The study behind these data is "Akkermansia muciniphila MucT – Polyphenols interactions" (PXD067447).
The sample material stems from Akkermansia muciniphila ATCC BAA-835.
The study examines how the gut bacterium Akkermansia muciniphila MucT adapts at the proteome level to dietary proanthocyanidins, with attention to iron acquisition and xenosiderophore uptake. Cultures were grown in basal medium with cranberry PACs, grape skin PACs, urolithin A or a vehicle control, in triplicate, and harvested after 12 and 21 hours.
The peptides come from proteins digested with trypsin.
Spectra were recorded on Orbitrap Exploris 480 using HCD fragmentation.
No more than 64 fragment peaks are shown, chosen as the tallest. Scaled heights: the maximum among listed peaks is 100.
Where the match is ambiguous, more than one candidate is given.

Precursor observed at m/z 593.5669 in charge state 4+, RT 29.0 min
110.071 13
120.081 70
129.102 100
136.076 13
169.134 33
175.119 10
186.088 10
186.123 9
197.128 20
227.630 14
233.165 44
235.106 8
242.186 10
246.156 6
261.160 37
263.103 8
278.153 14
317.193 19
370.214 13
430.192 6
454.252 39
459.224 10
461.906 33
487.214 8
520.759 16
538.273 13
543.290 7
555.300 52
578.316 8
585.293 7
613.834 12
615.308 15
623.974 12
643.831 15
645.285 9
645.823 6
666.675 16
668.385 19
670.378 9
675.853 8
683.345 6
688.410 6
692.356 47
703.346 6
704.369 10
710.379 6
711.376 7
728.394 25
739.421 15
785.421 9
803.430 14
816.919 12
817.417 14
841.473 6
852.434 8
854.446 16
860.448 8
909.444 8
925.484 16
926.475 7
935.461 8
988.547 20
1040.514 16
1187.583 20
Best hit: FLIKGEDGKPVFDADALTHAAR
Est. probability: 99%
Runners-up: none in contention
Modified residues: none
Calculated mass: 2370.2332 Da
Error: +2.2 ppm
Explained intensity: 76%
Bonds covered: 19 of 21
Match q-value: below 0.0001
Protein: Vitamin B12-dependent ribonucleotide reductase (Amuc_1970, B2UNR7)
Taxon: Akkermansia muciniphila
Precursor neutral mass: 2370.238 Da
Interpreted peaks: 110.071 immonium H, 120.081 immonium F, 169.134 internal PV-CO, 175.119 y1, 186.123 internal KG, 197.128 internal PV, 227.630 y4(2+), 233.165 a2, 235.106 internal FD-CO, 242.186 internal IK, 246.156 y2, 261.160 b2, 263.103 internal FD, 278.153 y5(2+), 317.193 y3, 370.214 y7(2+), 430.192 internal KGED, 454.252 y4, 459.224 internal PVFD, 461.906 y13(3+), 520.759 y10(2+), 538.273 y5-NH3, 555.300 y5, 585.293 y11-H2O(2+), 623.974 y18(3+), 643.831 y12(2+), 645.285 internal PVFDAD, 666.675 y19(3+), 668.385 y6, 683.345 y13-H2O(2+), 688.410 b6, 692.356 y13(2+), 704.369 y20(3+), 739.421 y7, 785.421 b7-H2O, 803.430 b7, 816.919 b15(2+), 817.417 b15(2+)+i, 852.434 b16(2+), 854.446 y8, 860.448 b8, 925.484 y9, 935.461 y18(2+), 988.547 b9, 1040.514 y10, 1187.583 y11